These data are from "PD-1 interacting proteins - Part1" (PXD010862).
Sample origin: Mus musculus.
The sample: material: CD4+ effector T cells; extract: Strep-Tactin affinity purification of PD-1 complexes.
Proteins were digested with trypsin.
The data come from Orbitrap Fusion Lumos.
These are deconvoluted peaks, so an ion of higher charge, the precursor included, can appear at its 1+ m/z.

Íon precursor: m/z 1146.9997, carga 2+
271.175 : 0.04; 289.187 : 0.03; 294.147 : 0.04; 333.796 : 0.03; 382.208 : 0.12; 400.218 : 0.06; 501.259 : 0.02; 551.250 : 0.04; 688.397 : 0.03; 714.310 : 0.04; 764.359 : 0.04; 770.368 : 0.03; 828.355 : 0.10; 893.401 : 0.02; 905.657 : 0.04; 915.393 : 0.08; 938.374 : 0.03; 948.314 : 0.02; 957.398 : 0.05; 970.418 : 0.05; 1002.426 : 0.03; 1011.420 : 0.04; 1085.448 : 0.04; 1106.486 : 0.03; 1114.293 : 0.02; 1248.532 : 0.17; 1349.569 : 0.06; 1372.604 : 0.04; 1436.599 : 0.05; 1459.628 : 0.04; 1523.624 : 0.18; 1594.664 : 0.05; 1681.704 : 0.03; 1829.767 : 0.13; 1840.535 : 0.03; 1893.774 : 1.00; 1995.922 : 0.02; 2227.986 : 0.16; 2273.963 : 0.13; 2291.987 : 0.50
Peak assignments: 294.15 y2; 382.21 b4-H2O; 400.22 b4; 551.25 y4; 714.31 y5; 764.36 y6-CH4SO; 770.37 b8; 828.36 y6; 893.40 y7-CH4SO; 957.40 y7; 1002.43 y17-H2O 2+; 1011.42 y17 2+; 1085.45 y8; 1248.53 y9; 1349.57 y10; 1372.60 y11-CH4SO; 1436.60 y11; 1459.63 y12-CH4SO; 1523.62 y12; 1594.66 y13; 1681.70 y14; 1829.77 y16-CH4SO; 1893.77 y16
Candidate: LGTQPDSASSTYQENYEQM(ox)K (confidence 99%)
Elemental formula: C95H145N25O39S | Precursor error: -0.2 ppm | Share of listed intensity explained: 65% | Protein: Methylcrotonoyl-CoA carboxylase beta chain, mitochondrial (Mccc2, Q3ULD5) | Position in protein: 31-50 | Species: Mus musculus | Neutral mass: 2291.985 Da | Residues the ladder does not order: L1-T3, P5-D6, E17-Q18, M19-K20